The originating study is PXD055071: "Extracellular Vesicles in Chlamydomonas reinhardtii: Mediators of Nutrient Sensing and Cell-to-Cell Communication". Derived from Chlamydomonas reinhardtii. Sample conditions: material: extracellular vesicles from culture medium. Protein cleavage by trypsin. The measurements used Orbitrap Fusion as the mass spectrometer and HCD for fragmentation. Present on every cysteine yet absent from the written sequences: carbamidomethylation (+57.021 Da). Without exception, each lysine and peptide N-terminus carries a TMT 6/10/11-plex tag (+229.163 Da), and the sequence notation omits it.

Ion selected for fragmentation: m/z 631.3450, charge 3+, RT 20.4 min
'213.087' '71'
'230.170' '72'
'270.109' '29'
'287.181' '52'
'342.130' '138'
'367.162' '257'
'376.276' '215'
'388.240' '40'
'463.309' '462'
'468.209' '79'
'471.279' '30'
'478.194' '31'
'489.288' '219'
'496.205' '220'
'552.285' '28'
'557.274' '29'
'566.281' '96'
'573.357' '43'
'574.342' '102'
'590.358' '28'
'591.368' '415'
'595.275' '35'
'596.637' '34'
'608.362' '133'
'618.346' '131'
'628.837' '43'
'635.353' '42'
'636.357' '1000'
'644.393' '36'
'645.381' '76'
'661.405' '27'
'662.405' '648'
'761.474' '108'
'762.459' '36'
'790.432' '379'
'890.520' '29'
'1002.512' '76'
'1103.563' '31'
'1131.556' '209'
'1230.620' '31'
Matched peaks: {"213.087": "int(PD)", "230.170": "intact tag", "270.109": "int(GPD)", "287.181": "y(3)-H2O²⁺", "342.130": "int(PDE)", "367.162": "int(PGPD)", "376.276": "y(1)", "388.240": "b(2)", "463.309": "y(2)", "471.279": "b(3)-H2O", "489.288": "b(3)", "496.205": "int(PGPDE)", "573.357": "y(3)-H2O", "574.342": "y(3)-NH3", "591.368": "y(3)", "595.275": "int(PGPDEV)", "608.362": "a(4)", "618.346": "b(4)-H2O", "628.837": "y(10)²⁺", "636.357": "b(4)", "644.393": "y(4)-H2O", "645.381": "y(4)-NH3", "662.405": "y(4)", "761.474": "y(5)", "790.432": "b(6)", "890.520": "y(6)", "1002.512": "b(8)", "1103.563": "a(9)", "1131.556": "b(9)", "1230.620": "b(10)"}
Rank 1: SATFPGPDEVAQSK
Match confidence: 0.99
Mods: only the fixed ones
Chemical formula: C78[13C]8H136N18[15N]2O27
Calculated monoisotopic mass: 1891.0093 Da
Matched intensity: 93%
Backbone bonds with an ion: 10 of 13
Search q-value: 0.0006
Peptide ends: one end was not made by the enzyme
Stretches of unproven order: S1-A2, P5-G6, P7-D8